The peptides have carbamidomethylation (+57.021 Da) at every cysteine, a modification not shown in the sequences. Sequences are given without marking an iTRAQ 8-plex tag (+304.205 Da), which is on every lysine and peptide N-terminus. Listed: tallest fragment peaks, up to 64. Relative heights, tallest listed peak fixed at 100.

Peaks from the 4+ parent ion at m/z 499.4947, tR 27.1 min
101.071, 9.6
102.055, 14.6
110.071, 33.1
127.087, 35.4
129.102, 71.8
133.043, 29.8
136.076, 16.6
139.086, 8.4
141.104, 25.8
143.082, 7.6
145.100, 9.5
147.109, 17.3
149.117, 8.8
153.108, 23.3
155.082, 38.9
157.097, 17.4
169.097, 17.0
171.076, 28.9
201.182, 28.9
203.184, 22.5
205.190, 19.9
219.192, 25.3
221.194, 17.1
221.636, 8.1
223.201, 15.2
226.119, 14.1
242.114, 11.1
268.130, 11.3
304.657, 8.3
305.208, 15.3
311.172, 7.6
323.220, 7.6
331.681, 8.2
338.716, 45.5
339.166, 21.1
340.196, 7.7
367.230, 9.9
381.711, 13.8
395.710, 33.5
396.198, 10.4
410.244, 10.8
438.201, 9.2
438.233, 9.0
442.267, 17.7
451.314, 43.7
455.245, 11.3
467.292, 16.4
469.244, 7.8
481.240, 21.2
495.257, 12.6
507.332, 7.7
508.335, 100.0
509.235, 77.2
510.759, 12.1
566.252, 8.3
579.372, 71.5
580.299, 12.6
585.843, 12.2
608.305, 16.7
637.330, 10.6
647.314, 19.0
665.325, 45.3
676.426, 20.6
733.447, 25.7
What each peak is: 451.31 is y1, 395.71 is b4++, 110.07 is imm(H), 133.04 is imm(C(cam)), 442.27 is b1, 136.08 is imm(Y), 102.06 is imm(E), 510.76 is b6-H2O++, 101.07 is imm(Q), 331.68 is b3++, 221.64 is b1++, 469.24 is b5++
Ranked matches:
1. HYGQFTCEGCK, probability 90%
PTMs: only the fixed ones
Formula: C72[13C]14H131N23[15N]2O25S2
Precursor error: -5.1 ppm
Explained intensity: 17%
Cleavages seen: 5 of 10

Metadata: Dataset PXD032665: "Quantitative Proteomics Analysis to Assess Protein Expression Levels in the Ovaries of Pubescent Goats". Biological source: Capra hircus. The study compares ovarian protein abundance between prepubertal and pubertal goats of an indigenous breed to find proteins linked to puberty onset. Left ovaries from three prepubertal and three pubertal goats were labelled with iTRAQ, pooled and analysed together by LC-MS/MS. Sample conditions: strain: Anhui white goat; material: ovary; itraq mix: prepubertal and pubertal ovaries. Digestion protease: trypsin. Instrument for these spectra: Q Exactive HF.